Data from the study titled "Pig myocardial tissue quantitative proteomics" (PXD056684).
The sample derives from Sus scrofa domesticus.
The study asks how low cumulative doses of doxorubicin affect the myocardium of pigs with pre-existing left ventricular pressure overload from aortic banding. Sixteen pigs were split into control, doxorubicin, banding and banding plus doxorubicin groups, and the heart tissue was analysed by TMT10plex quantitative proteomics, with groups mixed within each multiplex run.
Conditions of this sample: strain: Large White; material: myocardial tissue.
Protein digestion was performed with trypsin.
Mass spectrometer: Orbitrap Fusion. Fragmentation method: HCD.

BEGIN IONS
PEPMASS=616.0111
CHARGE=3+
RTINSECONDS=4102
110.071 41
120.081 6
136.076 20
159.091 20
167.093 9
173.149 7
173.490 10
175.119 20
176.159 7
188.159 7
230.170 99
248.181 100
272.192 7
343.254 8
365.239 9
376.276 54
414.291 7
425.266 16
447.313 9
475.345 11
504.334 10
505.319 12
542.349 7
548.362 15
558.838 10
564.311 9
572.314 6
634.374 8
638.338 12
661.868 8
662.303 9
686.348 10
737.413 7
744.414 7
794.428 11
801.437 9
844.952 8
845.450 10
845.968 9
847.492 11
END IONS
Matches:
1) [TMT6plex]-K[TMT6plex]FDYDEDVK[TMT6plex] [fairly confident, 95%]
Matched intensity: 34% | Bonds covered: 4 of 8 | Neutral mass: 1845.011 Da
Peak assignments: {"120.081": "imm(F)", "136.076": "imm(Y)", "230.170": "intact tag", "376.276": "y1", "425.266": "b3++", "475.345": "y2", "564.311": "b5++", "686.348": "b7++"}